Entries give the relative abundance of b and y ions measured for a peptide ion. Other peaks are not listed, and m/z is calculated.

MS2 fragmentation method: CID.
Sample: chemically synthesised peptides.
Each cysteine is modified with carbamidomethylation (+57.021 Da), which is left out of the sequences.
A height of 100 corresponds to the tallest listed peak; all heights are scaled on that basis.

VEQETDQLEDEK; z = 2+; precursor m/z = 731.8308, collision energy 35
[229.118]=6 "b2",
[276.155]=14 "y2",
[357.177]=13 "b3",
[391.182]=32 "y3",
[486.219]=13 "b4",
[489.225]=3 "y8(2+)",
[520.225]=35 "y4",
[587.267]=11 "b5",
[617.775]=100 "y10(2+)",
[633.309]=29 "y5",
[682.297]=10 "y11(2+)",
[702.294]=13 "b6",
[761.368]=18 "y6",
[830.353]=12 "b7",
[876.395]=45 "y7",
[943.437]=19 "b8",
[977.442]=53 "y8",
[1072.479]=25 "b9",
[1106.485]=39 "y9",
[1187.506]=15 "b10",
[1234.543]=22 "y10",
[1316.549]=9 "b11"

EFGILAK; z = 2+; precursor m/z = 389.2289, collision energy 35
[147.113]=4 "y1",
[218.150]=13 "y2",
[277.118]=1 "b2",
[331.234]=100 "y3",
[501.340]=9 "y5"

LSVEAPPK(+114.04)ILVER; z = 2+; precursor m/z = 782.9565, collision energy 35
[300.192]=3 "b3",
[304.162]=2 "y2",
[403.230]=3 "y3",
[429.234]=4 "b4",
[436.272]=1 "y6(2+)",
[484.798]=5 "y7(2+)",
[500.271]=8 "b5",
[516.314]=6 "y4",
[533.324]=100 "y8(2+)",
[568.843]=20 "y9(2+)",
[597.324]=2 "b6",
[629.398]=4 "y5",
[631.379]=2 "b11(2+)",
[633.364]=4 "y10(2+)",
[682.898]=10 "y11(2+)",
[694.377]=2 "b7",
[726.414]=17 "y12(2+)",
[871.536]=2 "y6",
[936.515]=2 "b8",
[968.589]=7 "y7",
[1049.599]=3 "b9",
[1065.641]=99 "y8",
[1136.679]=16 "y9",
[1162.683]=2 "b10",
[1261.751]=2 "b11",
[1265.721]=3 "y10",
[1390.794]=2 "b12"

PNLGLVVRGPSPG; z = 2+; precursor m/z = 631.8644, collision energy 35
[212.103]=20 "b2",
[260.124]=2 "y3",
[285.653]=1 "y6(2+)",
[325.187]=20 "b3",
[357.177]=1 "y4",
[382.208]=8 "b4",
[414.198]=16 "y5",
[453.780]=1 "b9(2+)",
[495.293]=29 "b5",
[502.306]=2 "b10(2+)",
[526.317]=2 "y11(2+)",
[545.822]=21 "b11(2+)",
[570.299]=44 "y6",
[583.338]=2 "y12(2+)",
[594.361]=47 "b6",
[669.368]=91 "y7",
[693.429]=16 "b7",
[768.436]=100 "y8",
[849.531]=49 "b8",
[881.520]=25 "y9",
[906.552]=8 "b9",
[938.542]=65 "y10",
[1003.605]=2 "b10",
[1051.626]=33 "y11",
[1090.637]=34 "b11",
[1165.669]=5 "y12"

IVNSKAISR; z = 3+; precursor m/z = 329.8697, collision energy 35
[213.160]=11 "b2",
[223.640]=1 "y4(2+)",
[262.151]=7 "y2",
[375.235]=2 "y3",
[388.225]=100 "y7(2+)",
[437.759]=55 "y8(2+)",
[446.272]=4 "y4"

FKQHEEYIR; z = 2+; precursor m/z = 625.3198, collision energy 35
[276.171]=27 "b2",
[288.203]=4 "y2",
[404.229]=26 "b3",
[423.709]=4 "y6(2+)",
[451.266]=17 "y3",
[487.738]=6 "y7(2+)",
[538.264]=4 "b8(2+)",
[541.288]=13 "b4",
[551.786]=34 "y8(2+)",
[580.309]=24 "y4",
[670.331]=13 "b5",
[709.352]=31 "y5",
[799.373]=12 "b6",
[846.410]=100 "y6",
[962.437]=4 "b7",
[974.469]=95 "y7",
[1075.521]=14 "b8",
[1102.564]=1 "y8"

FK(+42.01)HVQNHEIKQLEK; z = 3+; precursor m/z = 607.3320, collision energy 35
[276.155]=2 "y2",
[318.181]=13 "b2",
[379.742]=1 "y6(2+)",
[389.239]=2 "y3",
[444.263]=2 "y7(2+)",
[455.240]=7 "b3",
[467.238]=4 "b7(2+)",
[512.793]=4 "y8(2+)",
[517.298]=4 "y4",
[531.759]=13 "b8(2+)",
[554.309]=3 "b4",
[569.814]=2 "y9(2+)",
[588.301]=4 "b9(2+)",
[633.844]=4 "y10(2+)",
[645.393]=4 "y5",
[652.349]=1 "b10(2+)",
[682.367]=2 "b5",
[683.378]=18 "y11(2+)",
[716.378]=2 "b11(2+)",
[751.907]=100 "y12(2+)",
[758.477]=9 "y6",
[772.920]=5 "b12(2+)",
[796.410]=2 "b6",
[837.442]=19 "b13(2+)",
[887.520]=5 "y7",
[933.469]=1 "b7",
[1024.579]=1 "y8",
[1175.596]=2 "b9",
[1266.680]=1 "y10"

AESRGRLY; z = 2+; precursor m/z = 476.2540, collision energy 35
[182.081]=16 "y1",
[201.087]=2 "b2",
[251.124]=1 "b5(2+)",
[295.165]=9 "y2",
[329.175]=6 "b6(2+)",
[376.214]=100 "y6(2+)",
[385.717]=7 "b7(2+)",
[440.735]=1 "y7(2+)",
[444.220]=4 "b4",
[508.288]=4 "y4",
[770.427]=20 "b7"

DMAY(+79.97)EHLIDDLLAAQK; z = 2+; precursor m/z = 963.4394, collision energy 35
[275.171]=2 "y2",
[318.112]=3 "b3",
[346.208]=15 "y3",
[417.246]=21 "y4",
[527.209]=2 "b8(2+)",
[530.330]=11 "y5",
[550.322]=3 "y10(2+)",
[561.141]=16 "b4",
[584.723]=3 "b9(2+)",
[618.851]=9 "y11(2+)",
[642.236]=4 "b10(2+)",
[643.414]=39 "y6",
[683.372]=3 "y12(2+)",
[690.184]=17 "b5",
[755.320]=12 "b12(2+)",
[758.441]=46 "y7",
[790.839]=9 "b13(2+)",
[804.887]=31 "y13(2+)",
[826.357]=12 "b14(2+)",
[827.243]=37 "b6",
[840.406]=27 "y14(2+)",
[873.468]=59 "y8",
[890.387]=30 "b15(2+)",
[905.926]=85 "y15(2+)",
[940.327]=100 "b7",
[986.552]=53 "y9",
[1053.411]=36 "b8",
[1099.636]=46 "y10",
[1168.438]=47 "b9",
[1236.695]=39 "y11",
[1283.465]=36 "b10",
[1365.737]=18 "y12",
[1396.549]=17 "b11",
[1509.633]=28 "b12",
[1580.670]=25 "b13",
[1608.767]=2 "y13",
[1651.707]=21 "b14",
[1679.804]=1 "y14",
[1779.766]=6 "b15"

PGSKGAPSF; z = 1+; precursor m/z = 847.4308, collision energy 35
[242.114]=2 "b3",
[350.171]=4 "y3",
[370.208]=34 "b4",
[421.208]=2 "y4",
[427.230]=6 "b5",
[498.267]=100 "b6",
[595.320]=5 "b7",
[606.325]=10 "y6",
[682.352]=14 "b8",
[693.357]=9 "y7",
[750.378]=4 "y8"

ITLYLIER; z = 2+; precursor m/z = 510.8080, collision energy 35
[175.119]=3 "y1",
[215.139]=23 "b2",
[265.668]=3 "y4(2+)",
[304.162]=10 "y2",
[328.223]=2 "b3",
[403.742]=10 "y6(2+)",
[417.246]=26 "y3",
[454.266]=3 "y7(2+)",
[491.286]=12 "b4",
[530.330]=34 "y4",
[604.370]=11 "b5",
[693.393]=57 "y5",
[717.455]=6 "b6",
[806.477]=100 "y6",
[846.497]=3 "b7",
[907.525]=14 "y7"